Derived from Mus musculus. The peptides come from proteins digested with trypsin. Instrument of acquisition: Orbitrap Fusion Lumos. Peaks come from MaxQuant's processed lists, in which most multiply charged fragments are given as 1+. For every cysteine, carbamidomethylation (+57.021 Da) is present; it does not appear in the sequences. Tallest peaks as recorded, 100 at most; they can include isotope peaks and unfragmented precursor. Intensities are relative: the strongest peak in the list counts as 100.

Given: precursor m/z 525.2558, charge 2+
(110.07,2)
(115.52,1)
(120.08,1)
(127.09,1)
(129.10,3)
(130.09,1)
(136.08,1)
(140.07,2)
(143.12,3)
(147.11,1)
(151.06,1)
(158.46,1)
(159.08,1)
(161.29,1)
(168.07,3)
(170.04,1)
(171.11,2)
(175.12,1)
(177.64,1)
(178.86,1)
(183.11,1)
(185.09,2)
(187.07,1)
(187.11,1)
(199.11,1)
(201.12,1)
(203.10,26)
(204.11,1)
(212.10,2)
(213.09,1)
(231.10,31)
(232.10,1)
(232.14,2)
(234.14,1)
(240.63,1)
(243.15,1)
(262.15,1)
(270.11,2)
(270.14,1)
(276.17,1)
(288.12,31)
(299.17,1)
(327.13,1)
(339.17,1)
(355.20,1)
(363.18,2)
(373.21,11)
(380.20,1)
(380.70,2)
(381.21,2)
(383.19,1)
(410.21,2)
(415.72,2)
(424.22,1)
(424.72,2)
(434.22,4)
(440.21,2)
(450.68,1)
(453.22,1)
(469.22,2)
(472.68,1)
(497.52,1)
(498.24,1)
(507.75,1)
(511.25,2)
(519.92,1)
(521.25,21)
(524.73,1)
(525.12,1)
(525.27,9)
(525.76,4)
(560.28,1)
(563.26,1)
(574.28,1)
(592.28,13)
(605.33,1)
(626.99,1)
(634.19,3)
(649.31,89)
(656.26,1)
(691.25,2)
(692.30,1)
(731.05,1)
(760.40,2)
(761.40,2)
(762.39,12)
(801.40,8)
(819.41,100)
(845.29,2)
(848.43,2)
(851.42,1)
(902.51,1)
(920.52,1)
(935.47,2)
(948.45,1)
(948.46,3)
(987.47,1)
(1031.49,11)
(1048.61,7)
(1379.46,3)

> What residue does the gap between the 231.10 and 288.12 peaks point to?
The interval measures 57.02 and matches glycine (G), residue mass 57.02.

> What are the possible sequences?
1. TEGLGASAMGR	0.99

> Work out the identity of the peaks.
143.12 (int GL-CO), 159.08 (int AS), 171.11 (int GL), 175.12 (y1), 187.07 (int EG), 203.10 (a2), 204.11 (a2 isotope), 213.09 (b2-H2O), 231.10 (b2), 232.10 (b2 isotope), 232.14 (y2), 270.11 (b3-H2O), 288.12 (b3), 299.17 (int GLGA), 363.18 (y3), 383.19 (b4-H2O), 410.21 (y9^2), 434.22 (y4), 440.21 (b5-H2O), 511.25 (b6-H2O), 521.25 (y5), 574.28 (y6-H2O), 592.28 (y6), 649.31 (y7), 762.39 (y8), 801.40 (y9-H2O), 819.41 (y9), 948.45 (y10)

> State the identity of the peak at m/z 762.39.
m/z 762.39 = y8; the last 8 residues (LGASAMGR), charge 1+.